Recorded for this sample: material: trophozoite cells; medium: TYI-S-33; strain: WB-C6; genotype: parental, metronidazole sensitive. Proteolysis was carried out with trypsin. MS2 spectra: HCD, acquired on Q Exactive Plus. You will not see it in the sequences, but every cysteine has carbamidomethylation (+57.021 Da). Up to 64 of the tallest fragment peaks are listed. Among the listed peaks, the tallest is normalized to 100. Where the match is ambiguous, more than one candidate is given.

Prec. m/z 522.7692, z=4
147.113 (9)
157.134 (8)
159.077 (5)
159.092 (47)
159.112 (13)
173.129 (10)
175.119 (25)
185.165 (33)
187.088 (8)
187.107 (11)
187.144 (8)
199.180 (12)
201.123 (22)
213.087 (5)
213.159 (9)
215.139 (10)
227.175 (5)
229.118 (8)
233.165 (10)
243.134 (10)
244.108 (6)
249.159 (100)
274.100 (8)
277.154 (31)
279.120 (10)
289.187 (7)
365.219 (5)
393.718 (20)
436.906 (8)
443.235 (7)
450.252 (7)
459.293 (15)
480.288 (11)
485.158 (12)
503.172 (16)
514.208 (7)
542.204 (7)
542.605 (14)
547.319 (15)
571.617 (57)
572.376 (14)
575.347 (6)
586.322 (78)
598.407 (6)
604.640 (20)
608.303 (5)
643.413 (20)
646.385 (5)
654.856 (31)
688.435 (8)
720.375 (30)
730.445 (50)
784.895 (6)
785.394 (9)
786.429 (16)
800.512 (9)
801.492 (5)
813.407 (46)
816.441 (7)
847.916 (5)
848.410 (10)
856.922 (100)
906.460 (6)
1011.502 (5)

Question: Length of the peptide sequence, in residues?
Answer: It has 18 residues.

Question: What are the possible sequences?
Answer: YLVSGEMHPDRDLTSIVR
ID confidence: confident, 99%

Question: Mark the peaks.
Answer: 159.112 VS-CO internal, 173.129 SI-CO internal, 175.119 y1+, 185.165 LV-CO internal, 187.107 VS internal, 187.144 LT-CO internal, 201.123 SI internal, 213.087 PD internal, 213.159 LV internal, 215.139 LT internal, 229.118 DL internal, 249.159 a2+, 277.154 b2+, 393.718 y7-NH3++, 436.906 y11+++, 480.288 y8++, 542.605 y14+++, 571.617 y15+++, 575.347 y5+, 586.322 y10++, 604.640 y16+++, 654.856 y11++, 688.435 y6+, 720.375 y12++, 784.895 y13++, 785.394 y13++ isotope, 786.429 y7-NH3+, 813.407 y14++, 847.916 y15-H2O++, 848.410 y15-NH3++, 856.922 y15++, 906.460 y16++